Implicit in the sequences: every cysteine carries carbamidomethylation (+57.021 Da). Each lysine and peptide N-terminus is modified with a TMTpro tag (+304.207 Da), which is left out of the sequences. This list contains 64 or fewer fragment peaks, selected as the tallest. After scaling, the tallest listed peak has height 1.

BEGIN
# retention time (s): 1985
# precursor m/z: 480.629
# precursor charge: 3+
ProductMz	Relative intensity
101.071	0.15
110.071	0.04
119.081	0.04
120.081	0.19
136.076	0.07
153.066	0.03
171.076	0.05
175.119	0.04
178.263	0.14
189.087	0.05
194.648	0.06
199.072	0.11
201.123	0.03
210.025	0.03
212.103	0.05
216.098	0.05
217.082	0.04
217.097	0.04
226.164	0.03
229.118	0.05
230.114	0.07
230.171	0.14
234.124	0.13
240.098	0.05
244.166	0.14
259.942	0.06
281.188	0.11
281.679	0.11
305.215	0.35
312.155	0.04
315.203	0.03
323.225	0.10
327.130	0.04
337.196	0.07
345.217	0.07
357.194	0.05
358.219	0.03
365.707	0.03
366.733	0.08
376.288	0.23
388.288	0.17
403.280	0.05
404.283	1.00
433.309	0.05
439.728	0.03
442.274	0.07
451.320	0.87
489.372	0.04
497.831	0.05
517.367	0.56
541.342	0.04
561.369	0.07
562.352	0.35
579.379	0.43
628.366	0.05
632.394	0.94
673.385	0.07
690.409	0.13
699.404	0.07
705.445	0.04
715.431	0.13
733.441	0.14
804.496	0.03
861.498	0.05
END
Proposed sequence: VIDTQQK
Chance of being right: 0.99
Molecular formula: C51[13C]14H112N12[15N]4O19 | Explained intensity: 70% | Bond coverage: 6 of 6 | From protein: Prefoldin subunit 1 (Pfdn1, Q9CWM4) | Residues: 20-26 | Protein's organism: Mus musculus
Marked peaks:
* 451.320 = y1
* 226.164 = y1²⁺
* 579.379 = y2
* 404.283 = b1
* 517.367 = b2
* 632.394 = b3
* 733.441 = b4
* 861.498 = b5
* 433.309 = y1-H2O
* 561.369 = y2-H2O
* 562.352 = y2-NH3
* 281.679 = y2-NH3²⁺
* 690.409 = y3-NH3
* 715.431 = b4-H2O
* 376.288 = a1
* 489.372 = a2
* 705.445 = a4
* 189.087 = int. DT-CO
* 199.072 = int. DT-H2O
* 201.123 = int. ID-CO
* 212.103 = int. TQ-H2O
* 217.082 = int. DT
* 229.118 = int. ID
* 230.114 = int. TQ
* 101.071 = Q immonium
* 305.215 = tag ion

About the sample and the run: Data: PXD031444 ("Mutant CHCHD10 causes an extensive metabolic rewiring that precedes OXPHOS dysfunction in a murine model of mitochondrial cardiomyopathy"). Biological source: Mus musculus. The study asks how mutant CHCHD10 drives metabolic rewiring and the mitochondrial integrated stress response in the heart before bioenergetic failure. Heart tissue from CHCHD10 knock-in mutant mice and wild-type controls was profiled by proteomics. The sample: material: heart. The enzyme used for digestion was trypsin. The peptide ions were fragmented by HCD; the mass spectrometer was Orbitrap Fusion Lumos.